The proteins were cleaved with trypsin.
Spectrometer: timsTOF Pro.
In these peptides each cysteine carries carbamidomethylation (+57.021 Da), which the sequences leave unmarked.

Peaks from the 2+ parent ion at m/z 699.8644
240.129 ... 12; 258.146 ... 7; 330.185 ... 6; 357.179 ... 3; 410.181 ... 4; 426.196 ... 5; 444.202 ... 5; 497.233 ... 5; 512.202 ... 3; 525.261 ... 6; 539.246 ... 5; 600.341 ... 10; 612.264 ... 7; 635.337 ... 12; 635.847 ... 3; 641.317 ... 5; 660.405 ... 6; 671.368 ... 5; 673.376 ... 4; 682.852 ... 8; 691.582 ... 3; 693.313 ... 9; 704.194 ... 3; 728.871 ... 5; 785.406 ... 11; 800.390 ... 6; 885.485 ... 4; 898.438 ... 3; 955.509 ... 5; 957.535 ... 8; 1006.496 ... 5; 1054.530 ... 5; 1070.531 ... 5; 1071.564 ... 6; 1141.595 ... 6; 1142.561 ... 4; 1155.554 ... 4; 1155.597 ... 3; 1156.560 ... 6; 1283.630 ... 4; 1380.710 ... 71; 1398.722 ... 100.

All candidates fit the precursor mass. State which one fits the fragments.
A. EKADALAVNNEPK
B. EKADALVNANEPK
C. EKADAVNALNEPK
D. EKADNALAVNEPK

Candidate C: EKADAVNALNEPK.

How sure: 99%
Labelled peaks:
240.129  b2-H2O
258.146  b2
426.196  b4-H2O
444.202  b4
497.233  b5-H2O
600.341  y5
635.337  y12^2+
671.368  y6
785.406  y7
955.509  y9
1070.531  y10
1141.595  y11
1155.554  b11